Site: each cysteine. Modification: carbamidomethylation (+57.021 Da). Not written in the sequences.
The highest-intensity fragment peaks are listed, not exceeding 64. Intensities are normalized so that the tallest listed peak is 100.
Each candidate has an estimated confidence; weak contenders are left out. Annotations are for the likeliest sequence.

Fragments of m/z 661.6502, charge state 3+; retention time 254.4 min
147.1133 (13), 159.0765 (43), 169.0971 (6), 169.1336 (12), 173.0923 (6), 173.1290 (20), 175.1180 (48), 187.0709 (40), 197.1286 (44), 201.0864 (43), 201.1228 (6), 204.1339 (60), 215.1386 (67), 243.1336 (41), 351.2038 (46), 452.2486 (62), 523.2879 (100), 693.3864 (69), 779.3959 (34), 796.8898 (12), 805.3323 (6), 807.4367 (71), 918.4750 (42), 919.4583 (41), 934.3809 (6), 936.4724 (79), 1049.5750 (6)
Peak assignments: 147.1133 y1 +K, 204.1339 y2 +G, 351.2038 y3 +F, 452.2486 y4 +T, 523.2879 y5 +A, 693.3864 y7 +GI, 807.4367 y8 +N, 936.4724 y9 +E, 1049.5750 y10 +I, 187.0709 b2 +N[Deamidated]A, 805.3323 b8, 934.3809 b9 +E, 918.4750 y9-H2O, 919.4583 y9-NH3, 159.0765 a2, 173.0923 internal AT, 173.1290 internal SL-CO, 201.0864 internal AE, 201.1228 internal SL, 215.1386 internal EI-CO, 243.1336 internal EI
What it could be: {"N[Deamidated]AESMSLAEIENGIATFGK": 0.95}
Chemical formula: C84H135N21O32S | Explained intensity: 85% | Bond coverage: 11 of 18 | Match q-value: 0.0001 | Source protein: Dihydrolipoyllysine-residue succinyltransferase component of 2-oxoglutarate dehydrogenase complex (sucB, Q88FB0) | Species: Pseudomonas putida | Precursor neutral mass: 1981.929 Da

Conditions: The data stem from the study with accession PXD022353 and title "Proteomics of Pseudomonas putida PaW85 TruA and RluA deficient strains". The sample material stems from Pseudomonas putida KT2440. Sample conditions: strain: PaW85 (KT2440 isogenic); material: whole cells; genotype: wild type; medium: M9 glucose + casamino acids; time: mid-log phase. enzyme=trypsin. Note that the instrument was LTQ Orbitrap XL.